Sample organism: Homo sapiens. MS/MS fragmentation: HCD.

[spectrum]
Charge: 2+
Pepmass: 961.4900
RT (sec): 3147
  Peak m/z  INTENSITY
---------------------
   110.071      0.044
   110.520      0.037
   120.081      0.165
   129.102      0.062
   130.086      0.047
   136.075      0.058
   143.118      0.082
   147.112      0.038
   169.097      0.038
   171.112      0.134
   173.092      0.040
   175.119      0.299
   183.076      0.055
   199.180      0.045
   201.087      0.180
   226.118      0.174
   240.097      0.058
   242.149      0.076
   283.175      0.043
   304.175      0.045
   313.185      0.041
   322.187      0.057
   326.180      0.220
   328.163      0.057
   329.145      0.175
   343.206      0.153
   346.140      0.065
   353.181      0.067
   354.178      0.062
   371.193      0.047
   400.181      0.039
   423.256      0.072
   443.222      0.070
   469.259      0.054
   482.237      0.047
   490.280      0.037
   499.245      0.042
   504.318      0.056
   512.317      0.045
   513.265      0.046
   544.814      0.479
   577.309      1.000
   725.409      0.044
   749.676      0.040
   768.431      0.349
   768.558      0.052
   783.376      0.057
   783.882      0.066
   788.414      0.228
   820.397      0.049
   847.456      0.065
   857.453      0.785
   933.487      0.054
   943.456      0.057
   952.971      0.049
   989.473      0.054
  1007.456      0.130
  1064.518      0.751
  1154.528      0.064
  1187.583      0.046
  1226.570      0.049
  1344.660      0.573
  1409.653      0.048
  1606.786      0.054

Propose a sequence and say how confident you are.
DLRKMVDMLQDSFPAR
Confidence in the match: good, 90%

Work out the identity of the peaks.
mz,ion
120.081,immonium F
175.119,y(1)
326.180,y(3)-NH3
343.206,y(3)
346.140,int. MVD
490.280,y(4)
577.309,y(5)
725.409,b(6)-H2O
820.397,y(7)
933.487,y(8)
952.971,p-NH3++
989.473,b(8)
1064.518,y(9)
1409.653,y(12)